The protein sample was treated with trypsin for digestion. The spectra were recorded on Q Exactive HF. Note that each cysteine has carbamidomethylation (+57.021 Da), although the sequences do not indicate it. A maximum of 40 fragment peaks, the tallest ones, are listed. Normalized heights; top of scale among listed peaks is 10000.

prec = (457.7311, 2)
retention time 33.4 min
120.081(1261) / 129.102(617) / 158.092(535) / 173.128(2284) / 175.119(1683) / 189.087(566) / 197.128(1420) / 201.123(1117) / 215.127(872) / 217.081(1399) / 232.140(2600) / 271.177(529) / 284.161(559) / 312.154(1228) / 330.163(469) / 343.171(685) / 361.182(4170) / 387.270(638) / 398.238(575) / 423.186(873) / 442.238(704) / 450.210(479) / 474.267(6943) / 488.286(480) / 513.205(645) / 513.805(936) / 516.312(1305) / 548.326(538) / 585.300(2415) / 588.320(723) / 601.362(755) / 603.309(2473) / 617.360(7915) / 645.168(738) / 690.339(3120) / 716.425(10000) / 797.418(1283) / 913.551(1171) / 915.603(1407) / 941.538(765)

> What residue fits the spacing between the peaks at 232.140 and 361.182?
Observed difference: 129.042. Matching residue: glutamate (E). Residue mass: 129.043.

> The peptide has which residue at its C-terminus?
Arginine (R)

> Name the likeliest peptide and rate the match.
[Gln->pyro-Glu]-QLSELEGR 99%

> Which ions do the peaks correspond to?
158.092 -> y1-17; 173.128 -> int LS-28; 175.119 -> y1; 189.087 -> int SE-28; 197.128 -> a2; 201.123 -> int LS; 217.081 -> int SE; 232.140 -> y2; 284.161 -> a3; 312.154 -> b3; 330.163 -> int LSE; 343.171 -> y3-18; 361.182 -> y3; 423.186 -> b4-18; 474.267 -> y4; 585.300 -> y5-18; 603.309 -> y5; 690.339 -> y6

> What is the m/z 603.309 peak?
Identity of m/z 603.309: y5 - the last 5 residues (ELEGR), charge 1+.

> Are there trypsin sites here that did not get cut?
None.

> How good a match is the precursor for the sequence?
The expected m/z is 457.7325, making the error -3.1 ppm.